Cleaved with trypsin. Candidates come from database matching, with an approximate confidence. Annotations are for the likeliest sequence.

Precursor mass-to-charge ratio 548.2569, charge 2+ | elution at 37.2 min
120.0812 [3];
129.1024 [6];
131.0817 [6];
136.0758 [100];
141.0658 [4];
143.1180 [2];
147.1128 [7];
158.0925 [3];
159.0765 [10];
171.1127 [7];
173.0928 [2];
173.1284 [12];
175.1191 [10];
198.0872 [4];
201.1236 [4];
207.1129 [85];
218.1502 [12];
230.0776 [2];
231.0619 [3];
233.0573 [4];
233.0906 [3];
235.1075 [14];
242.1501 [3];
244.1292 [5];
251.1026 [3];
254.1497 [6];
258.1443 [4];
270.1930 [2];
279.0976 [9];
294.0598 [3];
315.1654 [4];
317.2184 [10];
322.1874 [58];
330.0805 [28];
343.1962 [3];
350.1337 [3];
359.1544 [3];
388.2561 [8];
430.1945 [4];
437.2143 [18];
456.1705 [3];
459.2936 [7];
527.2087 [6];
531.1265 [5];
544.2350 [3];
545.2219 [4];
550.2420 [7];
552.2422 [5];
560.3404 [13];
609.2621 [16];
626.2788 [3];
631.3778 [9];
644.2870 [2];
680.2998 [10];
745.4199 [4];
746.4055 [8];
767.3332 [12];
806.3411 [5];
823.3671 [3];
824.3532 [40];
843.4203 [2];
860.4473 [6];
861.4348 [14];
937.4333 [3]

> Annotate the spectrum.
  120.08 Imm-F
  131.08 a2
  141.07 b2-H2O
  158.09 y1-NH3
  159.08 b2
  175.12 y1
  254.15 b3-H2O
  258.14 internal SIG
  322.19 y2
  437.21 y3
  552.24 y4
  609.26 y5
  680.30 y6
  767.33 y7
  806.34 y8-H2O
  824.35 y8
  937.43 y9

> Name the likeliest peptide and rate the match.
ASIGSAGN(+0.98)DFR - 99%